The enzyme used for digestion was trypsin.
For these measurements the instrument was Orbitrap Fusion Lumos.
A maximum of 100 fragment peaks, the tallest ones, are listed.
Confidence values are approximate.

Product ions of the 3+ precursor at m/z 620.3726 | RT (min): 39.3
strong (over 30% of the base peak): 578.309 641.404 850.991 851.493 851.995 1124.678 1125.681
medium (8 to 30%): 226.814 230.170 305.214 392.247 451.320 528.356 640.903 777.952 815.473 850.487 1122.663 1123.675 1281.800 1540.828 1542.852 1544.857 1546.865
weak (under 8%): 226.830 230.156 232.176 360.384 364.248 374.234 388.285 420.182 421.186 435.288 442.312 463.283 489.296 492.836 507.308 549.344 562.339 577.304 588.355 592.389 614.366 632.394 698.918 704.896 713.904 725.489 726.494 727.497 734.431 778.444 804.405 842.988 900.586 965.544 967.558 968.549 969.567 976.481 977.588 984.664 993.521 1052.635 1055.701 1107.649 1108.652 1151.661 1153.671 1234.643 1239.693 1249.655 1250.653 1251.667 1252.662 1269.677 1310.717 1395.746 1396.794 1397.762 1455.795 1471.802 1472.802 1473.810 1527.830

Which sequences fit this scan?
[TMTpro]-SADPEATK[TMTpro]K[TMTpro]
Estimated probability: 0.99

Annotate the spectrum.
305.214 = whole tag | 364.248 = a1 | 392.247 = b1 | 435.288 = a2 | 442.312 = y2++ | 451.320 = y1 | 463.283 = b2 | 492.836 = y3++ | 528.356 = y4++ | 578.309 = b3 | 614.366 = precursor-H2O+++ | 632.394 = y6-H2O++ | 641.404 = y6++ | 698.918 = y7++ | 704.896 = b8++ | 734.431 = y8++ | 804.405 = b5 | 976.481 = b7 | 984.664 = y3 | 1055.701 = y4 | 1281.800 = y6

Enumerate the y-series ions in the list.
y1, y2, y3, y4, y6, y7 and y8.

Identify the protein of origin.
Polyribonucleotide nucleotidyltransferase (pnp, Q6MMS2), residues 602 to 610.

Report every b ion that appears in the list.
b1, b2, b3, b5, b7 and b8.